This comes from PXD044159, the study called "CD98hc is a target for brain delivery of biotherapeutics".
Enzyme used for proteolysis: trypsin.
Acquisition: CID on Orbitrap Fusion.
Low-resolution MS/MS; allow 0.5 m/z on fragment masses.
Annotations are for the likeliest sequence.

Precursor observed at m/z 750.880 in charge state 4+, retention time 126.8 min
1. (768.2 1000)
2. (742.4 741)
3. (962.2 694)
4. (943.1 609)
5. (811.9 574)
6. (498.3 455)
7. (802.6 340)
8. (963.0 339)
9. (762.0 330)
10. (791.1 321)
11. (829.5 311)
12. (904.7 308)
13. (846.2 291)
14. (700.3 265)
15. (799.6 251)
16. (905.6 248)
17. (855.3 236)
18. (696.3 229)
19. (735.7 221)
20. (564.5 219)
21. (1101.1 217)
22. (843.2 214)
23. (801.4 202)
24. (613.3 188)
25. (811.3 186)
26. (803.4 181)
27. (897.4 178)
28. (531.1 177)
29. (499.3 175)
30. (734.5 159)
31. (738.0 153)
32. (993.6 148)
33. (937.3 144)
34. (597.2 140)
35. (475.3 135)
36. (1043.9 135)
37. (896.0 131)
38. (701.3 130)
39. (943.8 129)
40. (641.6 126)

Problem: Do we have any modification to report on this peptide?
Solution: Yes, it bears a TMT 6/10/11-plex tag on the N-terminus.

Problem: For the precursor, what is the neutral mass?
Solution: 2999.491 Da, which is the difference m/z − 1.00728 multiplied by 4.

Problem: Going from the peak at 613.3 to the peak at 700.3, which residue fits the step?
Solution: A residue mass of 87.0, that of serine (S), matches the observed gap of 87.0.

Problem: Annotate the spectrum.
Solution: 962.2: b16^2, 498.3: y4, 802.6: b13-H2O^2, 762.0: b12^2, 904.7: b15^2, 700.3: y6, 855.3: b14^2, 801.4: y7, 613.3: y5, 811.3: b13^2, 897.4: y8-H2O or a6, 499.3: y4 13C, 597.2: y10^2, 1043.9: b17^2, 701.3: y6 13C

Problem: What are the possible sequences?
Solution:
1. [+229.1629]-IQGMEHLENGPSVSVDYNTSDPLIR (confidence 0.99)

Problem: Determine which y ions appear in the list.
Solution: y4, y5, y6, y7 and y10.

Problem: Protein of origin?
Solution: Tensin-1 (TNS1, Q9HBL0), residues 436 to 460.

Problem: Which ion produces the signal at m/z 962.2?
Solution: The signal at m/z 962.2 corresponds to b16^2, namely the first 16 residues (IQGMEHLENGPSVSVD), charge 2+.

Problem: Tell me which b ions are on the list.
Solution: b12, b13, b14, b15, b16 and b17.